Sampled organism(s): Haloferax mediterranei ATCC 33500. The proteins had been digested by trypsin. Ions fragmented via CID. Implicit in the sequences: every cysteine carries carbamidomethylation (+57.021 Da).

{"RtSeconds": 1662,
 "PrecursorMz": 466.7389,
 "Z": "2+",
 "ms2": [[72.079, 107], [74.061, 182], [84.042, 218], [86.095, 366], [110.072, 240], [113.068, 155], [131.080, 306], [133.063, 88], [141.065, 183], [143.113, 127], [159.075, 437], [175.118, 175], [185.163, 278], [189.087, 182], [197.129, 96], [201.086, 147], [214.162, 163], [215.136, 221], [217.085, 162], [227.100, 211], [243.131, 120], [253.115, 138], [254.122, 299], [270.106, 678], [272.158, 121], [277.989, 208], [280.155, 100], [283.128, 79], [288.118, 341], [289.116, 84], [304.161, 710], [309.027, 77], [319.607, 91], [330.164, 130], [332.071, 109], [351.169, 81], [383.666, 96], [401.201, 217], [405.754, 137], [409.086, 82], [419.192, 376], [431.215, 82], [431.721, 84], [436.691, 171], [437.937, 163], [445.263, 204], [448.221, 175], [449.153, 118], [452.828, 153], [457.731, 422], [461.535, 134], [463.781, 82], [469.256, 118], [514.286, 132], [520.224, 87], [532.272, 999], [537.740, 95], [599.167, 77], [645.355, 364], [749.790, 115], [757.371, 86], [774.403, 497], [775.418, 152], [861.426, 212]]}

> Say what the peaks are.
y1 = 175.118; y2 = 304.161; y3 = 419.192; y4 = 532.272; y5 = 645.355; y6 = 774.403; y7 = 861.426; y7^2 = 431.215; b2 = 159.075; b3 = 288.118; b4 = 401.201; b5 = 514.286; y6-NH3 = 757.371; b2-H2O = 141.065; b3-H2O = 270.106; a2 = 131.080; prec-H2O^2 = 457.731; int(EI) = 243.131; int(SEI) = 330.164; immonium L/I = 86.095

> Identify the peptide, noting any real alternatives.
ASEILDER (confidence 99%)